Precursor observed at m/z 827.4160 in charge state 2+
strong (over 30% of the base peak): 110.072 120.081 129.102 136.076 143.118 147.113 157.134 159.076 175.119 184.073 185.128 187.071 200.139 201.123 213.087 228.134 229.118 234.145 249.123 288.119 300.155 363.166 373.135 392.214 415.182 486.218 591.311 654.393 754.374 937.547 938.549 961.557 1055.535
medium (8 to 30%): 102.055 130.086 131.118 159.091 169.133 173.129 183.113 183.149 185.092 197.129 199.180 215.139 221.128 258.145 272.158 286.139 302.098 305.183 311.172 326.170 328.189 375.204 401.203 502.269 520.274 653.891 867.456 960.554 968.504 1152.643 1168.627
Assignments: 129.10 -> y1-H2O | 136.08 -> imm. Y | 300.16 -> b3 | 187.07 -> b2 | 363.17 -> YAQ internal | 159.08 -> a2 | 1055.54 -> y10 | 754.37 -> y7 | 147.11 -> y1 | 392.21 -> y4 | 486.22 -> b5 | 591.31 -> y6 | 415.18 -> b4 | 200.14 -> y2-H2O | 201.12 -> y2-NH3 | 968.50 -> y9 | 520.27 -> y5 | 130.09 -> y1-NH3 | 867.46 -> y8 | 1168.63 -> y11 | 272.16 -> a3 | 305.18 -> y3
ID: DAIDALSTLYAQSSAK
Assignment confidence: 99%
Alternative assignments: none close
Elemental formula: C71H116N18O27
Explained intensity: 42%
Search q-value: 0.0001
Organism: Neurospora crassa
Precursor neutral mass: 1652.817 Da

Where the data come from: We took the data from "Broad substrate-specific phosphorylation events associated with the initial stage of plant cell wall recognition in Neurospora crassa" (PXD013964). Organism(s): Neurospora crassa. Sample details: strain: FGSC 2489; genotype: wild type; medium: Vogel's salts, pre-grown on 2% sucrose; treatment: glucomannodextrins; dose: 2 mM; time: 2 minute. Enzyme: trypsin. Instrument | Q Exactive.